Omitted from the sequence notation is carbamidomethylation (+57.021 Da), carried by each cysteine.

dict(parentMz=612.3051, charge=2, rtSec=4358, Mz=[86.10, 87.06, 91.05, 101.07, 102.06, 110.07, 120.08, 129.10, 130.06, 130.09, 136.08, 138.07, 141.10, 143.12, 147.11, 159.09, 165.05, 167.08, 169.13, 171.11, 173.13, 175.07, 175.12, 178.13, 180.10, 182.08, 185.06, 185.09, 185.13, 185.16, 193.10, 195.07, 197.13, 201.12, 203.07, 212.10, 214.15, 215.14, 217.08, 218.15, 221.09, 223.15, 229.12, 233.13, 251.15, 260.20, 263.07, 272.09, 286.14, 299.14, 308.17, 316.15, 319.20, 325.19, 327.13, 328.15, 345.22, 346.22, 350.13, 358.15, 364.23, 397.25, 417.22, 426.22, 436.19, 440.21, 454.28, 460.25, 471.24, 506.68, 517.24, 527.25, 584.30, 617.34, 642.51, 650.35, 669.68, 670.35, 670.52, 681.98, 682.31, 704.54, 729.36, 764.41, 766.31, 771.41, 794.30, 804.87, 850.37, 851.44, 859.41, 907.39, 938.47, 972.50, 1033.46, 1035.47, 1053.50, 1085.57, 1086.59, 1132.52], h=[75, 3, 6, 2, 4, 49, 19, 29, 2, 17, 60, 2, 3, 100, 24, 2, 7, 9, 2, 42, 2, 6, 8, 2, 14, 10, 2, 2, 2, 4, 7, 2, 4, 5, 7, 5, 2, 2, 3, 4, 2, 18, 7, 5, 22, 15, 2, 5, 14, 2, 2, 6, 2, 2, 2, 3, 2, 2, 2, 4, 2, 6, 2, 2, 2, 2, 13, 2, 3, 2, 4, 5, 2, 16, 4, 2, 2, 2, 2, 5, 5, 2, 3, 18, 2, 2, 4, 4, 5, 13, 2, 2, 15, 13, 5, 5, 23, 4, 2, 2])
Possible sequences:
  GLDSSFYGHLK: very strong, 99%
Mods: none | Precursor mass error: -2.1 ppm | Share of listed intensity explained: 70% | Backbone bonds with an ion: 9 of 10 | Source protein: General transcription factor 3C polypeptide 1 (GTF3C1, Q12789) | Taxon: Homo sapiens | Order not shown by the fragments: G1-L2
Explained peaks:
| m/z | ion |
|---|---|
| 147.11 | y1 |
| 260.20 | y2 |
| 397.25 | y3 |
| 454.28 | y4 |
| 617.34 | y5 |
| 764.41 | y6 |
| 851.44 | y7 |
| 426.22 | y7++ |
| 938.47 | y8 |
| 1053.50 | y9 |
| 527.25 | y9++ |
| 171.11 | b2 |
| 286.14 | b3 |
| 129.10 | y1-H2O |
| 130.09 | y1-NH3 |
| 417.22 | y7-H2O++ |
| 143.12 | a2 |
| 175.07 | internal SS |
| 185.06 | internal DS-H2O |
| 193.10 | internal YG-CO |
| 201.12 | internal LD-CO |
| 203.07 | internal DS |
| 221.09 | internal YG |
| 229.12 | internal LD |
| 308.17 | internal GHL |
| 316.15 | internal LDS |
| 358.15 | internal YGH |
| 471.24 | internal YGHL |
| 86.10 | immonium L/I |
| 110.07 | immonium H |
| 120.08 | immonium F |
| 136.08 | immonium Y |
Likely co-fragmented peptide: HLIEFTYTAK (2+, m/z 611.82): y2 218.15, b2 251.15, y3 319.20, b3 364.23, y7 859.41, y8 972.50

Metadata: The biological material was derived from Homo sapiens. The sample: strain: K562; treatment: none (nuclear proteome); extract: nuclear extract, FASP digest; method: label-free, SAX fractionation; fraction: SAX pH 6. Fragmentation was done with HCD.